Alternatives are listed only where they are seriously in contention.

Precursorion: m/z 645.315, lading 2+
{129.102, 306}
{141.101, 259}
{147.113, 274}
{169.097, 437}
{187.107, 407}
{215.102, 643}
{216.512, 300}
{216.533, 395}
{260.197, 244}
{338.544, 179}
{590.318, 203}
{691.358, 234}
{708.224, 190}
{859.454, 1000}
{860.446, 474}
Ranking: {"VDTDPATTNDLK": 0.99}
Molecular formula: C53H88N14O23 | Calculated mass: 1288.6147 Da | Matched intensity: 72% | Cleavages seen: 6 of 11 | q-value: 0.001 | Source protein: SAP domain-containing protein (KXV57_007794, A0A229YAC3) | Protein positions: 109-120 | Measured neutral mass: 1288.615 Da
Annotated peaks:
{129.102, 306} "y1-H2O+"
{141.101, 259} "internal PA-CO"
{147.113, 274} "y1+"
{169.097, 437} "internal PA"
{187.107, 407} "a2+"
{215.102, 643} "b2+"
{216.512, 300} "unknown"
{216.533, 395} "unknown"
{260.197, 244} "y2+"
{338.544, 179} "unknown"
{590.318, 203} "y5+"
{691.358, 234} "y6+"
{708.224, 190} "unknown"
{859.454, 1000} "y8+"
{860.446, 474} "unknown"

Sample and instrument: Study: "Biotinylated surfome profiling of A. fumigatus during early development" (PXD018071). The sample comes from Aspergillus fumigatus CEA10. Conditions of this sample: strain: CEA10; extract: SDS buffer extract. Digestion protease: trypsin. Instrument = Q Exactive HF.